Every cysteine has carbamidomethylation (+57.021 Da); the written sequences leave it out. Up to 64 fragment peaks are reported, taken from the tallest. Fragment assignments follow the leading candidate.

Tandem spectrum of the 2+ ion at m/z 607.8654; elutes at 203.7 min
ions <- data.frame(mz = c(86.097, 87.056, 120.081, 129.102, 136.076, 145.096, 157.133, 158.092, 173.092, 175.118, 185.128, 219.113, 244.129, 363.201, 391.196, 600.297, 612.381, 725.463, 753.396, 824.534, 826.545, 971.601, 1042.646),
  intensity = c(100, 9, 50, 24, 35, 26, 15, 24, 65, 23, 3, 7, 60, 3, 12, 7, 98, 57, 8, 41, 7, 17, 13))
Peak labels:
mz,ion
86.097,Imm-L/I
87.056,Imm-N
120.081,Imm-F
145.096,a(2)
158.092,y(1)-17
173.092,b(2)
175.118,y(1)
219.113,int(AF)
244.129,b(3)
363.201,a(4)
391.196,b(4)
612.381,y(5)
725.463,y(6)
824.534,y(7)
971.601,y(8)
1042.646,y(9)
Call: TAAFVLPLLNR (prob. 75%); else TAAFVLPILNR (prob. 25%)
I/L variants: identical fragment masses.
Precursor neutral mass: 1213.716 Da

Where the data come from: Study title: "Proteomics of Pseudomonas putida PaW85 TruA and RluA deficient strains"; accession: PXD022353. Species sampled: Pseudomonas putida KT2440. Sample conditions: strain: PaW85 (KT2440 isogenic); material: whole cells; genotype: truA deletion; medium: M9 glucose + casamino acids; time: mid-log phase. Digestion was done with trypsin. Acquisition was done on LTQ Orbitrap XL.